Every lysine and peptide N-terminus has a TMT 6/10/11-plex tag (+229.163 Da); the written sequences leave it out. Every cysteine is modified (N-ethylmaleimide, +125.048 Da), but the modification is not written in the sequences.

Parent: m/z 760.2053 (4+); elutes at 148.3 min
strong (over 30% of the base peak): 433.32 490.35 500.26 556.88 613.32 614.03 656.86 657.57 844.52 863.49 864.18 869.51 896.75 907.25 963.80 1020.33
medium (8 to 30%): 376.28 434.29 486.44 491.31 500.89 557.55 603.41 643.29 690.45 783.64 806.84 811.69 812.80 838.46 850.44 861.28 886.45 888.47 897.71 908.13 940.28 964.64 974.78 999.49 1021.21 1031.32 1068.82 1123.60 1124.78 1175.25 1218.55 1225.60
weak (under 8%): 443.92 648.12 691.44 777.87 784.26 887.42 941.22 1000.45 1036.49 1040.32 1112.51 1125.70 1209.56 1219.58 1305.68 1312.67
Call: DQAVENILLSPLVVASSLGLVSLGGK (prob. 0.90)
Chemical formula: C131[13C]8H239N31[15N]2O41
Theoretical neutral mass: 3036.7840 Da
Mass error: +2.7 ppm
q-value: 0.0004
Source protein: Serpin H1 (Serpinh1, P19324)
Protein positions: 60-85
Observed mass: 3036.792 Da
Assigned peaks:
y3: 490.35
y19²⁺: 1020.33
y17²⁺: 907.25
y18²⁺: 963.80
y2: 433.32
b15²⁺: 896.75
y16²⁺: 863.49
b14²⁺: 861.28
b18-H2O²⁺: 1031.32
y3 iso1: 491.31
b16²⁺: 940.28
b13²⁺: 811.69
b6: 886.45
y5: 690.45
b7: 999.49
b22²⁺: 1218.55
b4: 643.29
b19²⁺: 1068.82
y2 iso1: 434.29
y4: 603.41
b17-H2O²⁺: 974.78
y1: 376.28
b9: 1225.60
b6²⁺: 443.92
b6 iso1: 887.42
b10: 1312.67
b7 iso1: 1000.45
b18²⁺: 1040.32
y5 iso1: 691.44
b8: 1112.51

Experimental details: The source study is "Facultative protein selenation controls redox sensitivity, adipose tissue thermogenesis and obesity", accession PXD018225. The sample was taken from Mus musculus. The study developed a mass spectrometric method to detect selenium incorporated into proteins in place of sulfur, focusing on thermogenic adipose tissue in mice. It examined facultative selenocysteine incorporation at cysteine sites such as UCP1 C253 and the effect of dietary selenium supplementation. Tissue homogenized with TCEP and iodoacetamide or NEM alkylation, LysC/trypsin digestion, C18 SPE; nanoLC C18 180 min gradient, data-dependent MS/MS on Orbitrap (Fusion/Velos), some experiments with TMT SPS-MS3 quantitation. The peptides result from digestion with trypsin. These are CID spectra acquired on LTQ Orbitrap Velos. Fragment m/z values are accurate only to about 0.5.